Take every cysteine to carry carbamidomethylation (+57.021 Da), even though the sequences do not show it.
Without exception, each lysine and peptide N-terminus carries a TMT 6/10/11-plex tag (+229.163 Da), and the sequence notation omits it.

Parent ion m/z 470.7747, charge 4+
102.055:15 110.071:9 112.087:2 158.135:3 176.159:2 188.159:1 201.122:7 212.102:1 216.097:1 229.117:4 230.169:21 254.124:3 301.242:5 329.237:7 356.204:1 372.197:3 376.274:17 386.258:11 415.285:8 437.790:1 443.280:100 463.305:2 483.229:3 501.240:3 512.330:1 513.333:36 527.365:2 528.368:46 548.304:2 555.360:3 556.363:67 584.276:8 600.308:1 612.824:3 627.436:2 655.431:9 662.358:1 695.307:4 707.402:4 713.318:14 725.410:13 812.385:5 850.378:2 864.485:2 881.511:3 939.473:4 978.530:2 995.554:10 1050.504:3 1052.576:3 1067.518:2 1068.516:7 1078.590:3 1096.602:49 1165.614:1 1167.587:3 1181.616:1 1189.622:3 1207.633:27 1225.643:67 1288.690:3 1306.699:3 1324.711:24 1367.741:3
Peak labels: 102.055 = immonium E | 110.071 = immonium H | 112.087 = immonium R-NH3 | 201.122 = internal VE-CO | 216.097 = internal TN | 229.117 = internal VE | 230.169 = whole tag | 301.242 = a1 | 329.237 = b1 | 372.197 = internal TNR | 376.274 = y1 | 386.258 = b2 | 415.285 = a3 | 443.280 = b3 | 483.229 = internal NRPD | 501.240 = internal ETNR | 513.333 = y2 | 528.368 = a4 | 556.363 = b4 | 627.436 = a5 | 655.431 = b5 | 707.402 = y4-H2O | 725.410 = y4 | 864.485 = y5-NH3 | 881.511 = y5 | 978.530 = y6-NH3 | 995.554 = y6 | 1078.590 = y7-H2O | 1096.602 = y7 | 1207.633 = y8-H2O | 1225.643 = y8 | 1306.699 = y9-H2O | 1324.711 = y9 | 1367.741 = b11
Interpretation: VGGIVETNRPDHK (prob. 99%)
PTMs: only the fixed ones
Error: +0.8 ppm
Cleavages seen: 11 of 12
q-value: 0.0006
Protein match: 26S proteasome non-ATPase regulatory subunit 6 (NEMVEDRAFT_v1g195005, A7SZN8)
Residues: 350-362
Species: Nematostella vectensis
Measured neutral mass: 1879.070 Da
Order not fixed by the main ion series: P10-D11

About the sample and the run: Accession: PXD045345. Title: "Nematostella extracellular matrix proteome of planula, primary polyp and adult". Taxonomy: Nematostella vectensis. Recorded for this sample: material: decellularized mesoglea (extracellular matrix). Digestion was done with trypsin. Tandem mass spectra were obtained on Q Exactive.